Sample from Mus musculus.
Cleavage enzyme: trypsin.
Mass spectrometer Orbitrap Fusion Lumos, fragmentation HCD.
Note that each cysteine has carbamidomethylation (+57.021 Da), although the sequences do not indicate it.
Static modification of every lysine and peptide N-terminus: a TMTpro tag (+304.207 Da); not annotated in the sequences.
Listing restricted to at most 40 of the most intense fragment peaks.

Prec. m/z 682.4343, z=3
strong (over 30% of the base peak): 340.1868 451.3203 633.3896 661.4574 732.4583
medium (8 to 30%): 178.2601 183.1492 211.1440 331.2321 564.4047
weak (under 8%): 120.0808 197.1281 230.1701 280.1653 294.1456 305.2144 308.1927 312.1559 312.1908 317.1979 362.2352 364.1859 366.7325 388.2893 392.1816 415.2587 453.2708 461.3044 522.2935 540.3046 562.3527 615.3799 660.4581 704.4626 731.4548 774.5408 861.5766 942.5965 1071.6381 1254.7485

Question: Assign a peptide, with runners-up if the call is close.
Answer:
1. GVTAVPLEISLPLK, 0.99

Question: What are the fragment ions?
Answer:
* 183.1492 = PL-CO internal
* 197.1281 = VP internal
* 211.1440 = PL internal
* 305.2144 = whole tag
* 331.2321 = y_3^2
* 340.1868 = PLE internal
* 362.2352 = b_1
* 451.3203 = y_1
* 453.2708 = PLEI internal
* 461.3044 = b_2
* 540.3046 = PLEIS internal
* 562.3527 = b_3
* 564.4047 = y_2
* 615.3799 = b_4-H2O
* 633.3896 = b_4
* 661.4574 = y_3
* 704.4626 = a_5
* 732.4583 = b_5
* 774.5408 = y_4
* 861.5766 = y_5
* 942.5965 = b_7
* 1071.6381 = b_8

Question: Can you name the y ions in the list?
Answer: y1, y2, y3, y4 and y5.

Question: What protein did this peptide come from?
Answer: Nascent polypeptide-associated complex subunit alpha, muscle-specific form (Naca, P70670), residues 1046 to 1059.